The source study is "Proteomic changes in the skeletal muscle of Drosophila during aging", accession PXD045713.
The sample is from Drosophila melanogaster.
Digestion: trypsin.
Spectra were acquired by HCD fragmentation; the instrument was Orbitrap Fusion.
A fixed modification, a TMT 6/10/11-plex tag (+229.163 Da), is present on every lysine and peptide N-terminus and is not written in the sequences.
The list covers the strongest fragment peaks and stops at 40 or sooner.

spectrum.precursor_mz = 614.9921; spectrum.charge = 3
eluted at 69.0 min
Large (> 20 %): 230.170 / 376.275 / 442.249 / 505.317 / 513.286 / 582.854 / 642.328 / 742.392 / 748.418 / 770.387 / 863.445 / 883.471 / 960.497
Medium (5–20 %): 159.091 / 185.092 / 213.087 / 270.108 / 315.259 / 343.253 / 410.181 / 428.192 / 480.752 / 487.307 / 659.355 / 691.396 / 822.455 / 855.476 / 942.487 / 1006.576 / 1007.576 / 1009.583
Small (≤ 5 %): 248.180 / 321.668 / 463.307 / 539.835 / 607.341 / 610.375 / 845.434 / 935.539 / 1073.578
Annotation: 376.275 is y1, 505.317 is y2, 691.396 is y3, 748.418 is y4, 863.445 is y5, 960.497 is y6, 480.752 is y6^2, 1073.578 is y7, 442.249 is b2, 513.286 is b3, 642.328 is b4, 770.387 is b5, 883.471 is b6, 487.307 is y2-H2O, 845.434 is y5-H2O, 942.487 is y6-H2O, 742.392 is a5, 855.476 is a6, 185.092 is int. PD-CO, 213.087 is int. PD, 270.108 is int. PDG, 159.091 is Imm-W, 230.170 is tag ion
Sequences that fit:
#1 PDAEQLPDGWEK (99%)
Mods: only the fixed ones; Chemical formula: C77[13C]8H129N17[15N]2O26; Share of listed intensity explained: 75%; Bond coverage: 10 of 11; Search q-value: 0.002; Protein match: Putative peptidyl-prolyl cis-trans isomerase dodo (dod, P54353); Residues: 2-13; Organism: Drosophila melanogaster; Measured neutral mass: 1841.954 Da; Residues whose order the peaks leave open: P1-D2